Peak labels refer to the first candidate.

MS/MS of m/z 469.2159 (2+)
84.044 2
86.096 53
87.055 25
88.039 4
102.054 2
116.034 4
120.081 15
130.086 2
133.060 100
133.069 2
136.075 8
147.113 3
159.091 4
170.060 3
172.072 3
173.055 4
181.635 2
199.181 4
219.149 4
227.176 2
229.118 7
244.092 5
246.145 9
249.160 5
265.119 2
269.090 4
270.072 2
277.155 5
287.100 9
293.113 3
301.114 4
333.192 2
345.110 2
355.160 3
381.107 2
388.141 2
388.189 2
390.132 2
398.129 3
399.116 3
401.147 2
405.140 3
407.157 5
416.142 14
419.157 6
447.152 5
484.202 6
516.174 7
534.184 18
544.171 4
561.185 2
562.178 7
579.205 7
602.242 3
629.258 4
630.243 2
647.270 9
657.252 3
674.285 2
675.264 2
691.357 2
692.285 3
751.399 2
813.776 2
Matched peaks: 84.044 immonium E-H2O, 86.096 immonium L/I, 87.055 immonium N, 88.039 a(1), 102.054 immonium E, 116.034 y(1)-NH3, 133.060 y(1), 136.075 immonium Y, 172.072 internal GN, 173.055 b(2), 199.181 internal LI-CO, 227.176 internal LI, 229.118 y(2)-NH3, 244.092 internal NE, 246.145 y(2), 249.160 internal YL-CO, 265.119 internal EY-CO, 269.090 b(3)-H2O, 270.072 b(3)-NH3, 277.155 internal YL, 287.100 b(3), 293.113 internal EY, 301.114 internal GNE, 398.129 b(4)-H2O, 399.116 b(4)-NH3, 407.157 internal NEY, 416.142 b(4), 562.178 b(5)-NH3, 579.205 b(5), 674.285 b(6)-H2O, 675.264 b(6)-NH3, 692.285 b(6)
ID: DGNEYLIN
Est. probability: 0.99
Other candidates: none
Elemental formula: C40H60N10O16; Calculated mass: 936.4189 Da; Mass error: -1.7 ppm; Explained intensity: 71%; Bond coverage: 6 of 7; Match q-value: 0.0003; Precursor neutral mass: 936.417 Da; Order not shown by the fragments: D1-G2

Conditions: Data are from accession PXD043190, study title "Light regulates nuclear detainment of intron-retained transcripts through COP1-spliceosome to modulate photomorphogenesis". Organism of origin: Arabidopsis thaliana. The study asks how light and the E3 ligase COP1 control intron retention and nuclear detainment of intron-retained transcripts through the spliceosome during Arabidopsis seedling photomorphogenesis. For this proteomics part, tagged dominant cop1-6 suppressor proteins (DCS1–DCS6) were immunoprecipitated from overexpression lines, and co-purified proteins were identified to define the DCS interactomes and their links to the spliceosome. Experimental condition: genotype: DCS2 overexpression (YFP tag); treatment: immunoprecipitation bait DCS2 (YFP tag). The digesting enzyme was trypsin. MS/MS on Orbitrap Fusion, fragmentation by HCD.